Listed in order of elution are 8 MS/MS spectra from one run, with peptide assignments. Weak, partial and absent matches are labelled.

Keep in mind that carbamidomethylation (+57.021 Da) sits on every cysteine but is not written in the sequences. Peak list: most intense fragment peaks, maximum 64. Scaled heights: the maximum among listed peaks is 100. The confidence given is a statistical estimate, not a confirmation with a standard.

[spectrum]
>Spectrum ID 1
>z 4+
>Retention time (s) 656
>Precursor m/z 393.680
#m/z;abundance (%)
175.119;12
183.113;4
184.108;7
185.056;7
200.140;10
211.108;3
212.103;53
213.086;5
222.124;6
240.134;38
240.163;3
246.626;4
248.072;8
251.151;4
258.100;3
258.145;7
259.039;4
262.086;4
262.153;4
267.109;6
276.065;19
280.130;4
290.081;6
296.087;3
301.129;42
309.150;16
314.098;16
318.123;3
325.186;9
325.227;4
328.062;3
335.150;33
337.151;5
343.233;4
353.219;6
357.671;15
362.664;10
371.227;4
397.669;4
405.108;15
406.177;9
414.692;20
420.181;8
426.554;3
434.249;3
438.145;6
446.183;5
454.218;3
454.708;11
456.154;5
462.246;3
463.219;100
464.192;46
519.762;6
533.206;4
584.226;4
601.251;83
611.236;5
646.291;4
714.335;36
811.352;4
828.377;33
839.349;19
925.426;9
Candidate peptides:
- DCEKIPNIHECR with an M+1 precursor: 0.90
Ions assigned: 175.119 [y1] | 335.150 [y2] | 464.192 [y3] | 601.251 [y4] | 301.129 [y4²⁺] | 714.335 [y5] | 357.671 [y5²⁺] | 828.377 [y6] | 414.692 [y6²⁺] | 925.426 [y7] | 463.219 [y7²⁺] | 309.150 [y7³⁺] | 519.762 [y8²⁺] | 276.065 [b2] | 405.108 [b3] | 533.206 [b4] | 646.291 [b5] | 318.123 [y2-NH3] | 446.183 [y3-H2O] | 584.226 [y4-NH3] | 811.352 [y6-NH3] | 406.177 [y6-NH3²⁺] | 454.218 [y7-H2O²⁺] | 454.708 [y7-NH3²⁺] | 258.100 [b4-H2O²⁺] | 248.072 [a2] | 184.108 [int PN-CO] | 212.103 [int PN] | 240.134 [int EK-H2O] | 251.151 [int IH] | 258.145 [int EK] | 262.086 [int CE-CO] | 267.109 [int HE] | 290.081 [int CE] | 325.186 [int IPN] | 353.219 [int EKI-H2O] | 371.227 [int EKI] | 462.246 [int PNIH]

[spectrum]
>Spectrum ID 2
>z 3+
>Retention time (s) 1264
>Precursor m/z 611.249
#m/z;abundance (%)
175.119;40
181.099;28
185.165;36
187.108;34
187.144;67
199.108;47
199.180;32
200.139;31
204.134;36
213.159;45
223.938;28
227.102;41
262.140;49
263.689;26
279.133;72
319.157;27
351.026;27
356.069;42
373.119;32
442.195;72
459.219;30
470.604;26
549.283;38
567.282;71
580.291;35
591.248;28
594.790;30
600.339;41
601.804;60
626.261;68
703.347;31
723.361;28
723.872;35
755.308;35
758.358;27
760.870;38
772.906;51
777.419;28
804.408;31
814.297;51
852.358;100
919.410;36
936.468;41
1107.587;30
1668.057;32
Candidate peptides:
- ESKDPCDFPEFCDGK with an M+1 precursor: 0.90
Ions assigned: 204.134 [y2] | 319.157 [y3] | 626.261 [y5] | 755.308 [y6] | 852.358 [y7] | 279.133 [b5²⁺] | 814.297 [b13²⁺] | 187.108 [y2-NH3] | 442.195 [b4-H2O] | 373.119 [int DPC]

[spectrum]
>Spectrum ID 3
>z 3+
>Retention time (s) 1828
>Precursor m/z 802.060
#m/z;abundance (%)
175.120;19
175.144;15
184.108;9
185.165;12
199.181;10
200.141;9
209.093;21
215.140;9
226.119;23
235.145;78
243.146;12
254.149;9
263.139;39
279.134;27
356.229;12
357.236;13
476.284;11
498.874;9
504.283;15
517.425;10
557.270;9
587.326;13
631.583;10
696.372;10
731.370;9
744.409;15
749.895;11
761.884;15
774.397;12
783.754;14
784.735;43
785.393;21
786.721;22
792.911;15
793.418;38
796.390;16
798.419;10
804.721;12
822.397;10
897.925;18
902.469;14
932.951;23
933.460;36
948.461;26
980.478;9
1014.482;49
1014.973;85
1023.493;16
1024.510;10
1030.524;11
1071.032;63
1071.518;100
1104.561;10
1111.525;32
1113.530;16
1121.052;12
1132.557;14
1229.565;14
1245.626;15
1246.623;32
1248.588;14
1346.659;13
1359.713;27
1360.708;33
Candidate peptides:
- YVIYAYREPHYYYQFTAR with an M+1 precursor: 0.90
Ions assigned: 175.120 [y1] | 785.393 [y6] | 948.461 [y7] | 1111.525 [y8] | 1248.588 [y9] | 932.951 [y14²⁺] | 1014.482 [y15²⁺] | 1071.032 [y16²⁺] | 263.139 [b2] | 235.145 [a2] | 933.460 [y14²⁺ isotope]

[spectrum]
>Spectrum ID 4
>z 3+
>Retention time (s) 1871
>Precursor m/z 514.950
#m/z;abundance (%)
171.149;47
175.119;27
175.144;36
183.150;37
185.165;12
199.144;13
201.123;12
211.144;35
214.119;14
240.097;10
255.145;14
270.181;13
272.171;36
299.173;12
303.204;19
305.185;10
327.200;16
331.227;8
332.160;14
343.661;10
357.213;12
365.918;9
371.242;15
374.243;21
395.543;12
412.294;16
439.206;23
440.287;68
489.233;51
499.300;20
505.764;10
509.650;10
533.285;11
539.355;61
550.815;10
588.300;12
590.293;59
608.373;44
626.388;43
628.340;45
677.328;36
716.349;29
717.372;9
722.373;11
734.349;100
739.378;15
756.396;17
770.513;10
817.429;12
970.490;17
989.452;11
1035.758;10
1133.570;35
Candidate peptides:
- VVPLYDVQEQVPR with an M+1 precursor: 0.99
Ions assigned: 175.119 [y1] | 272.171 [y2] | 371.242 [y3] | 499.300 [y4] | 628.340 [y5] | 756.396 [y6] | 970.490 [y8] | 1133.570 [y9] | 199.144 [b2] | 255.145 [y2-NH3] | 739.378 [y6-NH3] | 171.149 [a2] | 489.233 [int PLYD] | 588.300 [int PLYDV]

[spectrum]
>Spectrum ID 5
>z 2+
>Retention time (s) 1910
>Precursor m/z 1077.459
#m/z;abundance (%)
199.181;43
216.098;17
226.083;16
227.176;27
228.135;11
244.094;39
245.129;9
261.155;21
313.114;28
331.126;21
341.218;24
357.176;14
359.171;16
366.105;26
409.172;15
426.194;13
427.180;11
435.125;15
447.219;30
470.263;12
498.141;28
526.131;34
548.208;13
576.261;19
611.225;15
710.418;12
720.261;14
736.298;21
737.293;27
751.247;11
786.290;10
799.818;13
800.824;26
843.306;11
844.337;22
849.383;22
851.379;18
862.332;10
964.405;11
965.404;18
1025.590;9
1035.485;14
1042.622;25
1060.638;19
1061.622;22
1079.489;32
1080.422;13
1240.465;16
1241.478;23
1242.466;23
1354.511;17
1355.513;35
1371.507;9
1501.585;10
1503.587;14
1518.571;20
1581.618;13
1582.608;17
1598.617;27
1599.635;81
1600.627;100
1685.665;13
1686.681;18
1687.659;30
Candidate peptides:
- LLNESPFNCDDLCEGENK: 0.99
Ions assigned: 261.155 [y2] | 447.219 [y4] | 576.261 [y5] | 736.298 [y6] | 849.383 [y7] | 964.405 [y8] | 227.176 [b2] | 341.218 [b3] | 470.263 [b4] | 611.225 [y10-H2O²⁺] | 199.181 [a2]

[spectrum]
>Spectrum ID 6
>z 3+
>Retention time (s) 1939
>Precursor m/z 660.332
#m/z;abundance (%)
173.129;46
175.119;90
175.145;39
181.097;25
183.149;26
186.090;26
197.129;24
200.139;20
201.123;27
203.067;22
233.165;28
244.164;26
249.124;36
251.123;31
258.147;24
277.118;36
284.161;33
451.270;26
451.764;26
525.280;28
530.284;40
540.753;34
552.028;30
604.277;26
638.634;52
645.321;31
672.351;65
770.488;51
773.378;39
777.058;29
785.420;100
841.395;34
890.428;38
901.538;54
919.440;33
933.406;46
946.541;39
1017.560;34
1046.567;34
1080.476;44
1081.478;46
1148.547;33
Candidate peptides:
- RPPSSFLLFCQDHFAR with an M+1 precursor: 0.99
Ions assigned: 175.119 [y1] | 530.284 [y4] | 645.321 [y5] | 773.378 [y6] | 933.406 [y7] | 1080.476 [y8] | 525.280 [b5] | 672.351 [b6] | 785.420 [b7] | 1081.478 [y8 isotope]

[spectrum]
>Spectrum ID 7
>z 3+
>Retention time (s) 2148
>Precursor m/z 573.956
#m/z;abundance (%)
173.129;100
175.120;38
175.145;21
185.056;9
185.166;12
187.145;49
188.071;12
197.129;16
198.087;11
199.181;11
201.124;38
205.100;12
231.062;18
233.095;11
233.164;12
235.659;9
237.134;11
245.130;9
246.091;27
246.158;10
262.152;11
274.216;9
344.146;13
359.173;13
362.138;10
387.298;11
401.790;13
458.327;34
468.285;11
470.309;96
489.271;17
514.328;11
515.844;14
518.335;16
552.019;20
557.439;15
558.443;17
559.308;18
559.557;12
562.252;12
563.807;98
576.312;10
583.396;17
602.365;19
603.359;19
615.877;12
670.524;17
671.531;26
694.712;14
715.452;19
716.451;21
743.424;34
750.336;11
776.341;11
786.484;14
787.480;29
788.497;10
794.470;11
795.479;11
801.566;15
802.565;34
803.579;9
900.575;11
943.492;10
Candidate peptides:
- TVTMEVDAECLPVVR with an M+1 precursor: 0.99
Ions assigned: 175.120 [y1] | 470.309 [y4] | 235.659 [y4²⁺] | 583.396 [y5] | 743.424 [y6] | 943.492 [y8] | 201.124 [b2] | 562.252 [b5] | 776.341 [b7] | 173.129 [a2] | 344.146 [int EVD] | 362.138 [int TME]

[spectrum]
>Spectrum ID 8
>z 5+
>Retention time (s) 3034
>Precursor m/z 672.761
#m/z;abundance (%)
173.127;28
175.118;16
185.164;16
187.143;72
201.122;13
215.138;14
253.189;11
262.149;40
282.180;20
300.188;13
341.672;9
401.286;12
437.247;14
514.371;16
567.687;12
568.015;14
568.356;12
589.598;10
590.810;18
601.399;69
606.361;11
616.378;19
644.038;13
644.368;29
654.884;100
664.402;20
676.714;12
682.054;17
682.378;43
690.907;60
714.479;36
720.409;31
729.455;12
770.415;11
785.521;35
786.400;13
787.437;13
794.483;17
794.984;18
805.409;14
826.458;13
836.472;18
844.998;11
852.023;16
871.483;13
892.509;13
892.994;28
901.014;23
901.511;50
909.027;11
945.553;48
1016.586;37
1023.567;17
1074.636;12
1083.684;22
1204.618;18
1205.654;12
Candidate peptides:
- NFASEEAVPHNKVSIIGTGSVGM(+15.99)ACAISILLR with an M+2 precursor: 0.70
- N(+0.98)FASEEAVPHNKVSIIGTGSVGM(+15.99)ACAISILLR with an M+1 precursor: 0.10
- NFASEEAVPHN(+0.98)KVSIIGTGSVGM(+15.99)ACAISILLR with an M+1 precursor: 0.05
Either deamidation, or the instrument picked a heavier isotope.
Ions assigned for the first candidate: 175.118 [y1] | 401.286 [y3] | 514.371 [y4] | 601.399 [y5] | 714.479 [y6] | 785.521 [y7] | 945.553 [y8] | 1016.586 [y9] | 282.180 [int VSI-H2O] | 300.188 [int VSI]

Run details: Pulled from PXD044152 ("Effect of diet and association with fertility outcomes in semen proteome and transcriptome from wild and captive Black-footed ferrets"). The origin of the sample is Mustela nigripes. Experimental condition: material: semen (pooled by diet group); method: C18 nanoLC 60 min, Orbitrap Exploris 480, data-dependent acquisition. The digest was prepared with trypsin.